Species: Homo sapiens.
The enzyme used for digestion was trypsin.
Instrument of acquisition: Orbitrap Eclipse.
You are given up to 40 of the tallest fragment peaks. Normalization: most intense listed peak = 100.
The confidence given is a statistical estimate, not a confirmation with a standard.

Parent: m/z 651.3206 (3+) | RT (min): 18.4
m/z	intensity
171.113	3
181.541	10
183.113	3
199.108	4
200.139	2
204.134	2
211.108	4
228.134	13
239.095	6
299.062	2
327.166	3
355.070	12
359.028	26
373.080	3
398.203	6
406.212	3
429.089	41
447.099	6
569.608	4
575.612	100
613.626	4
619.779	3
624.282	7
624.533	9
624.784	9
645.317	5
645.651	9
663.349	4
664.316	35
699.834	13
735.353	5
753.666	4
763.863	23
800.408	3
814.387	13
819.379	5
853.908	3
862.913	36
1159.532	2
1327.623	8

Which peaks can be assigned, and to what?
y2 +GK 204.134, y4 +AM 406.212, y7 +SAV 663.349, y8 +H 800.408, y12 1159.532, y14 +PA 1327.623, y14++ 664.316, y15++ +A 699.834, y16++ +A 735.353, y17++ +G 763.863, y18++ +T 814.387, y19++ +P 862.913, y19+++ 575.612, y20+++ +N 613.626, b2 +LN 228.134, y19-H2O++ 853.908, b2-NH3 211.108, a2 200.139, precursor-NH3+++ 645.651, internal AV 171.113, internal PT 199.108, internal PTGA 327.166, internal PTGAA 398.203

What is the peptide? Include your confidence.
LNPTGAAPAGC(cam)AAHSAVAMGK
Certainty: near certain, 99%